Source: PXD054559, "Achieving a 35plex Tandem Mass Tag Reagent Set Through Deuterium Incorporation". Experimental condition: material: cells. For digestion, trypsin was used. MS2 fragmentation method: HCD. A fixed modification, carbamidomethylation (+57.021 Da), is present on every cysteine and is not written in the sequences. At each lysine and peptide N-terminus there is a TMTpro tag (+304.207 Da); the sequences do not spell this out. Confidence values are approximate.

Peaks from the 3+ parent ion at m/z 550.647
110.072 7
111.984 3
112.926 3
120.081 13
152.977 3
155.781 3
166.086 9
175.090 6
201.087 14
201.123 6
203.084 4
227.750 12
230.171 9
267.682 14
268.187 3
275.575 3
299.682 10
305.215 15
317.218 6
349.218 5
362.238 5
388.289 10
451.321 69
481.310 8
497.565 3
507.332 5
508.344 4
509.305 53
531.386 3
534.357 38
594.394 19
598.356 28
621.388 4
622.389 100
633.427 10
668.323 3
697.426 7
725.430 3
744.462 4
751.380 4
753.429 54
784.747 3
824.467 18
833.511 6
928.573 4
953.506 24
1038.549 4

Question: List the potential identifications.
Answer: GFIMAEVM(ox)K (confidence 0.99)

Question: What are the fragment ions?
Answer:
* 451.321 = y1
* 598.356 = y2
* 299.682 = y2²⁺
* 697.426 = y3
* 349.218 = y3²⁺
* 362.238 = b1
* 509.305 = b2
* 622.389 = b3
* 753.429 = b4
* 824.467 = b5
* 953.506 = b6
* 534.357 = y2-CH4SO
* 267.682 = y2-CH4SO²⁺
* 633.427 = y3-CH4SO
* 317.218 = y3-CH4SO²⁺
* 833.511 = y5-CH4SO
* 481.310 = a2
* 594.394 = a3
* 725.430 = a4
* 175.090 = internal MA-CO
* 201.087 = internal AE
* 203.084 = internal MA
* 120.081 = immonium F
* 305.215 = whole tag

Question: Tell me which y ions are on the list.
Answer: y1, y2 and y3.

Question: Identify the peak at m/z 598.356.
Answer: What appears at m/z 598.356 is y2, namely the last 2 residues (MK), charge 1+.